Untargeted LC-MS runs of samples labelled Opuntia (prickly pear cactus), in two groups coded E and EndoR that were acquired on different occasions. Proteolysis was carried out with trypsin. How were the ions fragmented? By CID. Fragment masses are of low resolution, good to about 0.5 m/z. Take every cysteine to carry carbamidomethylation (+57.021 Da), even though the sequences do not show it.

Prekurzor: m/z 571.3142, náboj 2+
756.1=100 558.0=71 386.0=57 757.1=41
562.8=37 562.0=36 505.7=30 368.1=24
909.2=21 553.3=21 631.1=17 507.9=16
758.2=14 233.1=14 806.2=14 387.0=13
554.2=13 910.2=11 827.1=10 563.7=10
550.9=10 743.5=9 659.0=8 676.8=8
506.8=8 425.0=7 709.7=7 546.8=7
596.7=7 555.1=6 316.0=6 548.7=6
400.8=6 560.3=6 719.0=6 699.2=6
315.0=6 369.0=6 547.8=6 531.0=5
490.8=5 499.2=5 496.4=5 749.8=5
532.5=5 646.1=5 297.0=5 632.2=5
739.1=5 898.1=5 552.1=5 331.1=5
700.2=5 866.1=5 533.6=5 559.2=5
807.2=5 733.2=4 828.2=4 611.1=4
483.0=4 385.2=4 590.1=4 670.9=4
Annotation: y2 = 233.1, b4-H2O = 297.0, b4 = 315.0, b5-H2O = 368.1, b5-H2O isotope = 369.0, b5 = 386.0, b5 isotope = 387.0, b6 = 483.0, y5 = 531.0, precursor-H2O++ = 562.0, b7 = 611.1, y6 = 659.0, y7 = 756.1, y7 isotope = 757.1, y8 = 827.1, y8 isotope = 828.2, y9 = 898.1, b10 = 909.2, b10 isotope = 910.2
Candidates, best first: {"TAAAAPQQGLTI": "99%"}
PTMs: none; Chemical formula: C49H84N14O17; Theoretical neutral mass: 1140.6139 Da; Error: -0.0 ppm; Intensity explained: 46%; Bonds covered: 6 of 11; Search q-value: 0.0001; Measured neutral mass: 1140.614 Da